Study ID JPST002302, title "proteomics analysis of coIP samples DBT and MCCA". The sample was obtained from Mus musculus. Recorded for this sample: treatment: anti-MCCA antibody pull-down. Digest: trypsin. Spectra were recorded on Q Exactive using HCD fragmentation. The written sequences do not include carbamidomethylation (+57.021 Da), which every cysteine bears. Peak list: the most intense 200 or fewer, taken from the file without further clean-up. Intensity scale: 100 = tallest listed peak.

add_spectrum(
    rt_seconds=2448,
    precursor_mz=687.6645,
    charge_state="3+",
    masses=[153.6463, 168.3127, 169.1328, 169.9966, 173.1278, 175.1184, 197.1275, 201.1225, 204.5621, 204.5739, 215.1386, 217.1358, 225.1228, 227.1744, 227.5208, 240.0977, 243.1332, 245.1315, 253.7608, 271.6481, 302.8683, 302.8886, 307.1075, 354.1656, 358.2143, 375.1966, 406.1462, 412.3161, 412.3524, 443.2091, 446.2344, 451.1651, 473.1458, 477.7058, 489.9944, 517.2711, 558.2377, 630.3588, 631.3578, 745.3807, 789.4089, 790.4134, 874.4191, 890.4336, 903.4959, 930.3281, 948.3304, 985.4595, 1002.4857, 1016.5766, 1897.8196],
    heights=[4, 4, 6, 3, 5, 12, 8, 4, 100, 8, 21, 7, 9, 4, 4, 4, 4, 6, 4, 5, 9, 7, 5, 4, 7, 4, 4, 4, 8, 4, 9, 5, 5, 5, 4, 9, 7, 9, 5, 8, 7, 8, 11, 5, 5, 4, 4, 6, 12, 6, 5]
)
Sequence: [Acetyl]-SLEADLM[Oxidation]QLQEDLAAAER - 85% or something else - 15%
Modifications: acetylation on the N-terminus and oxidation on M7; Formula: C85H141N23O34S; Calculated monoisotopic mass: 2059.9732 Da; Precursor error: -0.7 ppm; Bond coverage: 11 of 17; Source protein: Myosin-11 (Myh11, O08638); Position in protein: 1684-1701; Stretches of unproven order: S1-L2, E3-A4, L6-L9, A16-E17
Peak assignments:
215.1386	a2+
1002.4857	y9+
175.1184	y1+
874.4191	y8+
225.1228	b2-H2O+
517.2711	y5+
630.3588	y6+
446.2344	y4+
745.3807	y7+
558.2377	b5+
985.4595	y9-NH3+
631.3578	y6+ M+1
354.1656	b3-H2O+
375.1966	y3+
243.1332	b2+
443.2091	b4+